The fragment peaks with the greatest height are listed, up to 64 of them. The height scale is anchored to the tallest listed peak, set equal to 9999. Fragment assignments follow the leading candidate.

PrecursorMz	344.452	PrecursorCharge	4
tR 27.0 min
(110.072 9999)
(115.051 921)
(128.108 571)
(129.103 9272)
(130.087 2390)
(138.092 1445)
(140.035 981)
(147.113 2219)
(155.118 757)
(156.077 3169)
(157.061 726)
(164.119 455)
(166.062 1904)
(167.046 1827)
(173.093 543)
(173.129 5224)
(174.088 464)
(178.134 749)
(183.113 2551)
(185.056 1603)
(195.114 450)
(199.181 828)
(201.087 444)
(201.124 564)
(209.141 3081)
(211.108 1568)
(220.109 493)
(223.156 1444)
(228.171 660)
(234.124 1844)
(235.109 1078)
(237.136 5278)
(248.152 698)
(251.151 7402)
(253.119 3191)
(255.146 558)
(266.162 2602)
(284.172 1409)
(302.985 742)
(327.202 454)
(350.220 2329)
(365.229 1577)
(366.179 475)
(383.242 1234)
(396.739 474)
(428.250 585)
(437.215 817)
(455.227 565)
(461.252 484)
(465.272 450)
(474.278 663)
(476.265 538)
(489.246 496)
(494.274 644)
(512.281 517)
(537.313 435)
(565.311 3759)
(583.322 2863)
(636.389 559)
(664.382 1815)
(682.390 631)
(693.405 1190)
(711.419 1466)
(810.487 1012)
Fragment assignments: {"immonium H": 110.072, "y1-18": 129.103, "y1-17": 130.087, "y1": 147.113, "a2": 174.088, "b2-17": 185.056, "y5^3": 195.114, "y2-18": 266.162, "y2": 284.172, "int LHV": 350.220, "y3-18": 365.229, "int EVH": 366.179, "y3": 383.242, "b7^2": 396.739, "b4": 428.250, "int AEVH": 437.215, "y8-18^2": 465.272, "y8^2": 474.278, "y4-18": 494.274, "y4": 512.281, "b10-18^2": 537.313, "b5": 565.311, "y5": 583.322, "a6": 636.389, "b6": 664.382, "y6-18": 693.405, "y6": 711.419, "y7": 810.487}
Proposed sequence: NSILHVKAEVHK (prob. 99%)
Monoisotopic mass: 1373.7779 Da
Matched intensity: 49%
Backbone bonds with an ion: 8 of 11

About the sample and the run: Sample: Homo sapiens. The peptides result from digestion with trypsin. The fragments were produced by HCD.